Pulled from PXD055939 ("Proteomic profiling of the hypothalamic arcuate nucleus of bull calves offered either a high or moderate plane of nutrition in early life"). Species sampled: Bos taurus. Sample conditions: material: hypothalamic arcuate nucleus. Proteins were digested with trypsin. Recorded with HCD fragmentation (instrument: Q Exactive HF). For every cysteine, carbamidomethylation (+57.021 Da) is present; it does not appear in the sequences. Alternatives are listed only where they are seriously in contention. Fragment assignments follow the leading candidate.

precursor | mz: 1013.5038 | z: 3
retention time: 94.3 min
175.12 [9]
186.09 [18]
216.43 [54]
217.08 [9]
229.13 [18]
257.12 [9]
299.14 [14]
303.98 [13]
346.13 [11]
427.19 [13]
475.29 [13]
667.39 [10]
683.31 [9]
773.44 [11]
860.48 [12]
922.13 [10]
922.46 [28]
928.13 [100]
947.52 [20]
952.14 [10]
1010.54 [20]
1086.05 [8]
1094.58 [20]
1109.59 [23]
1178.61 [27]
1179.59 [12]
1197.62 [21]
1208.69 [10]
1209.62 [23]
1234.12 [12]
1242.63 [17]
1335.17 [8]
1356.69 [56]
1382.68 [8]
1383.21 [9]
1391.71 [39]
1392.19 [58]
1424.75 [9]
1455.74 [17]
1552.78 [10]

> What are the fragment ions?
175.12  y1
667.39  y5
1010.54  y8
1109.59  y9
1208.69  y10
1424.75  y12
1086.05  y18++
1178.61  y20++
1242.63  y21++
1335.17  y23++
1391.71  y24++
1455.74  y26++
186.09  b3
257.12  b4
427.19  b6
683.31  b8
1234.12  y21-NH3++
1382.68  y24-H2O++
1383.21  y24-NH3++
229.13  a4
299.14  int(P(ox)GQ)

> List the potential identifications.
GAGAP(ox)GQQGQTFQQELDTVVNTQHEILR
How sure: 90%